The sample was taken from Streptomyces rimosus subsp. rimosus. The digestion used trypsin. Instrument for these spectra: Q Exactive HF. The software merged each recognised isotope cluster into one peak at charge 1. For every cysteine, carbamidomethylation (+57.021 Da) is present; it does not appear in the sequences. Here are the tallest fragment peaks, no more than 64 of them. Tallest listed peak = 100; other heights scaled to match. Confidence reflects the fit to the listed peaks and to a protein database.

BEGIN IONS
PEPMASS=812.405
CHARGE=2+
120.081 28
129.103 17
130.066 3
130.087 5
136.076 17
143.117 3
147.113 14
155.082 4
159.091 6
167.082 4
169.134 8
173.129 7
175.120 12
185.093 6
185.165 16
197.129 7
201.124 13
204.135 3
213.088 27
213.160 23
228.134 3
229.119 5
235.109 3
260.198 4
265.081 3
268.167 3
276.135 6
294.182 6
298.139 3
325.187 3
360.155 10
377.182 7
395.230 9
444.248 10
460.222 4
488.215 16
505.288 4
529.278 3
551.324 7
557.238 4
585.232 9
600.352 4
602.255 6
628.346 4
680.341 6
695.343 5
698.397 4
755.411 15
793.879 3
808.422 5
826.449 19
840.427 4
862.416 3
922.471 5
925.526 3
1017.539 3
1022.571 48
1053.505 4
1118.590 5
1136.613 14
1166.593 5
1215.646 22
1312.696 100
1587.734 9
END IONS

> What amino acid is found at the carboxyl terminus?
Lysine, i.e. K.

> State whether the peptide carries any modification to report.
No modifications to list.

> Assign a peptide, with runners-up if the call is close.
  PDFQNPVAGFGVTFK (90%)

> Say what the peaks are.
120.08 Imm-F; 129.10 y1-H2O; 130.09 y1-NH3; 147.11 y1; 169.13 PV-CO internal; 173.13 VT-CO internal; 185.09 a2; 197.13 PV internal; 201.12 VT internal; 213.09 b2; 228.13 VAG internal; 268.17 PVA internal; 276.14 FQ internal; 294.18 y2; 325.19 PVAG internal; 360.16 b3; 395.23 y3; 460.22 a4; 488.22 b4; 529.28 PVAGFG internal; 551.32 y5; 585.23 b5-NH3; 602.26 b5; 755.41 y7; 826.45 y8; 1022.57 y10; 1136.61 y11

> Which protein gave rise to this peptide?
NADH-quinone oxidoreductase subunit I (nqo7, A0ABY3Z3C6), residues 2 to 16.